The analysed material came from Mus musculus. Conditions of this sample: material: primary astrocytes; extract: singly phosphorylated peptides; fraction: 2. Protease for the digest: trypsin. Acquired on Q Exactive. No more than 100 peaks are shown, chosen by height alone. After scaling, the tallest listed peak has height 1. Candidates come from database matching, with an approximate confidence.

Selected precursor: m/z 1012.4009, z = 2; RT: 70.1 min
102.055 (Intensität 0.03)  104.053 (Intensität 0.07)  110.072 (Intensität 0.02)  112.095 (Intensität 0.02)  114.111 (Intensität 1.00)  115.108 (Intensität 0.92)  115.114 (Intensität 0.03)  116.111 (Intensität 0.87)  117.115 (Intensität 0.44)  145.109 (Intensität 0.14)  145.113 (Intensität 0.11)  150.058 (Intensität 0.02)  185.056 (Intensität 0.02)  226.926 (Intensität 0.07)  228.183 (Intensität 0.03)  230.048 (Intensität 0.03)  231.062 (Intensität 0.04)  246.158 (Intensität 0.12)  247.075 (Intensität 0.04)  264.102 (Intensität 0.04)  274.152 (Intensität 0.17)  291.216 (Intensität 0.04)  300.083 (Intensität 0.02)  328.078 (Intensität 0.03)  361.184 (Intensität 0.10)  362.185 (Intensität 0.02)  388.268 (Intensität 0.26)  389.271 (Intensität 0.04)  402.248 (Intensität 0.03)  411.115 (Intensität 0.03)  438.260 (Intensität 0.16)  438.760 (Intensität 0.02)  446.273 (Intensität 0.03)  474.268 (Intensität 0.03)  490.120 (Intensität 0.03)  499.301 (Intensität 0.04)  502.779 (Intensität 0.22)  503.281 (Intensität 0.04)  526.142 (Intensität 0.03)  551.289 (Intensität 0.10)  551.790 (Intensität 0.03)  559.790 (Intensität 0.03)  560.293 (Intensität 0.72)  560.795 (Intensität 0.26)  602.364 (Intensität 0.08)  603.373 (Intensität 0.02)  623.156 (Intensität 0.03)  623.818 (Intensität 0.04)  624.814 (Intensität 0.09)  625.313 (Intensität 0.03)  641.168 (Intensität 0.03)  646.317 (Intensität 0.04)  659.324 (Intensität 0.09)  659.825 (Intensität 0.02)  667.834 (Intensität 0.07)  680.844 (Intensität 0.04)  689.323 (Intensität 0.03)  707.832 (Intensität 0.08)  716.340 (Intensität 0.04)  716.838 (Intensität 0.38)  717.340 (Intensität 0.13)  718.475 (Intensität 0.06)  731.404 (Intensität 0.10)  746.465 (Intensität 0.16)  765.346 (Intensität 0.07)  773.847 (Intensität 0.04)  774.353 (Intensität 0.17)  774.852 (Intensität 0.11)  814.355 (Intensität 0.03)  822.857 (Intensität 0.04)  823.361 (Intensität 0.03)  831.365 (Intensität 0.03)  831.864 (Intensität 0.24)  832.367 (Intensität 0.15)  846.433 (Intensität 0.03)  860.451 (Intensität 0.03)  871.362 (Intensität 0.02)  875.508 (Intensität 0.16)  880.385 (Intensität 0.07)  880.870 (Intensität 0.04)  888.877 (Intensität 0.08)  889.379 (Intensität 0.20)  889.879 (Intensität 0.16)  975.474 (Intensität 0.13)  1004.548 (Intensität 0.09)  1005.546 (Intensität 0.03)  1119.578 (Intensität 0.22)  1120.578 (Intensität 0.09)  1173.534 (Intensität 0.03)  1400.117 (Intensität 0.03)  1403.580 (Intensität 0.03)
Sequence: [+144.1021]-ESLK[+144.1021]EEDES[+79.9663]DDDNM
ID confidence: secure
Modifications: an iTRAQ 4-plex tag on the N-terminus, an iTRAQ 4-plex tag on K4 and phosphorylation on S9
Formula: C71[13C]6H123N18[15N]2O39PS
Theoretical neutral mass: 2022.7857 Da
Precursor error: +0.8 ppm
Intensity explained: 72%
Cleavages seen: 10 of 13
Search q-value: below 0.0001
Source protein: Proteasome subunit alpha type-3 (Psma3, O70435)
Protein positions: 242-255
Organism: Mus musculus
Residues whose order the peaks leave open: S9-D12
Peak annotations: reporter 114.111 | reporter 115.108 | reporter 116.111 | b7^2+ 560.293 | reporter 117.115 | b10-98^2+ 716.838 | b7^2+ M+1 560.795 | b12-98^2+ 831.864 | b7 1119.578 | b1 274.152 | b11-98^2+ 774.353 | b4 746.465 | b5 875.508 | b12-98^2+ M+1 832.367 | tag ion 145.109 | b10-98^2+ M+1 717.340 | a1 246.158 | b11-98^2+ M+1 774.852 | b2 361.184 | b7-18^2+ 551.289 | b7 M+1 1120.578 | b9-98^2+ 659.324 | b6 1004.548 | b8^2+ 624.814 | int(SLK[+144.1021]E) 602.364 | imm M 104.053 | a4 718.475 | y2 264.102 | int(DD) 231.062 | int(K[+144.1021]EED) 646.317 | y2-17 247.075 | a3 446.273 | b7-18^2+ M+1 551.790 | b8^2+ M+1 625.313 | int(K[+144.1021]E) 402.248 | imm E 102.055 | reporter 115.114 | b6 M+1 1005.546 | b3 474.268 | b9-98^2+ M+1 659.825 | y1 150.058 | b2 M+1 362.185